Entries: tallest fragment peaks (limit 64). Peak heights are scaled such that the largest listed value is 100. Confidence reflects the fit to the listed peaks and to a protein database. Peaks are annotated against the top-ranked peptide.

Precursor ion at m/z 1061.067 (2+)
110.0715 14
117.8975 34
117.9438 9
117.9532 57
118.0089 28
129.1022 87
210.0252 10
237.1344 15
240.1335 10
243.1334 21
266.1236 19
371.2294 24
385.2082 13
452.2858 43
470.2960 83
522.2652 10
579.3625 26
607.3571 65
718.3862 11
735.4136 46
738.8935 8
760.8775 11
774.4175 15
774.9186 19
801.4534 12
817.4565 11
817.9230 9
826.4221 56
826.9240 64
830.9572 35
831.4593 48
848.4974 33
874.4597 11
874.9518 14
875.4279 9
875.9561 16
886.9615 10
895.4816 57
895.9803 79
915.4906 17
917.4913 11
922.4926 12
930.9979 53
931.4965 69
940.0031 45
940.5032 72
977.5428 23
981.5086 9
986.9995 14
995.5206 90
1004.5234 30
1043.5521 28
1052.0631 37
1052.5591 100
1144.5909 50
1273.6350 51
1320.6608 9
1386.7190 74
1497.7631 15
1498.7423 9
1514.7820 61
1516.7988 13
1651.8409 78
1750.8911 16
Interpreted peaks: y7 801.45, y8 915.49, y9 1043.55, y10 1144.59, y11 1273.64, y12 1386.72, y13 1514.78, y14 1651.84, y14²⁺ 826.42, y15 1750.89, y15²⁺ 875.96, y16²⁺ 940.00, y17²⁺ 1004.52, b2 243.13, b3 371.23, b4 470.30, b5 607.36, b6 735.41, b7 848.50, b8 977.54, b12²⁺ 738.89, b13²⁺ 774.42, b14²⁺ 830.96, b15²⁺ 895.48, b16²⁺ 931.00, b17²⁺ 995.52, y13-NH3 1497.76, y16-NH3²⁺ 931.50, b4-H2O 452.29, b6-NH3 718.39, b15-NH3²⁺ 886.96, b16-NH3²⁺ 922.49, b17-NH3²⁺ 987.00, a5 579.36, parent-H2O²⁺ 1052.06, parent-NH3²⁺ 1052.56, int. VH 237.13, int. HQ 266.12, int. ALEA 385.21, H immonium 110.07, b13²⁺ isotope 774.92, y14²⁺ isotope 826.92, b14²⁺ isotope 831.46, b15²⁺ isotope 895.98, y16²⁺ isotope 940.50
ID: IEKVHQLETQNRALEAEL - confident, 99%
PTMs: none | Chemical formula: C91H153N27O31 | Intensity explained: 83% | Backbone bonds with an ion: 17 of 17 | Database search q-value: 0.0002

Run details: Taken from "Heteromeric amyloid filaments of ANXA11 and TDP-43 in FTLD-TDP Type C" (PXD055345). The biological material was derived from Homo sapiens. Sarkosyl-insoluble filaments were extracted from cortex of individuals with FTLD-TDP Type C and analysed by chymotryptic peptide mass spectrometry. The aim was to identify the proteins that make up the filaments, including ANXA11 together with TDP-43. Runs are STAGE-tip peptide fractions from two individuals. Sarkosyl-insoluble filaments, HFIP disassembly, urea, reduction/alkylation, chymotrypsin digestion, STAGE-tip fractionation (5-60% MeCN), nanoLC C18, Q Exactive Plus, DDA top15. Peptides were generated by digestion with chymotrypsin. Fragmentation: HCD; instrument: Q Exactive Plus.